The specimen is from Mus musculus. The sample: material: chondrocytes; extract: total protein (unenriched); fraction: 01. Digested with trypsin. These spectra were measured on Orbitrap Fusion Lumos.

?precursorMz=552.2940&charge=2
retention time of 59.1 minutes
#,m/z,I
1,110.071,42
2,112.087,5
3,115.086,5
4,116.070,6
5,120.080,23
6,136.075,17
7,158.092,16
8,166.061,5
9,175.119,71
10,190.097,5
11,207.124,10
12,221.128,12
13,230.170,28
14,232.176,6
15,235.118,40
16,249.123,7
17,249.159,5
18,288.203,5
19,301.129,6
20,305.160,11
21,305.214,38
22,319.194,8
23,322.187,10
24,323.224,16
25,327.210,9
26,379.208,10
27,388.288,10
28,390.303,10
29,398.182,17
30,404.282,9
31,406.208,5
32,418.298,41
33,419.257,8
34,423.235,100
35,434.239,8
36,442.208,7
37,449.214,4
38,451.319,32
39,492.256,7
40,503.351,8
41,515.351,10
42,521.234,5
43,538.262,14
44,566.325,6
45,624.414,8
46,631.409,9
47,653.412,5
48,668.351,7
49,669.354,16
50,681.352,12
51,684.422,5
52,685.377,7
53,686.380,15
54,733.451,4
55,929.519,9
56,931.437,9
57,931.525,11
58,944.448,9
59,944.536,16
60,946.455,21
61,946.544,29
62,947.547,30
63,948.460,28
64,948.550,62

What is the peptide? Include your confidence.
[TMTpro]-GGFN[Deamidated]TFR
Confidence in the match: 0.99
Not ruled out: none close

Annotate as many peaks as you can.
Imm-R-NH3 112.087 | Imm-F 120.080 | y1-NH3 158.092 | y1 175.119 | y2-NH3 305.160 | tag ion 305.214 | y2 322.187 | y3-NH3 406.208 | b2 419.257 | y3 423.235 | y4-NH3 521.234 | y4 538.262 | b3 566.325 | b4 681.352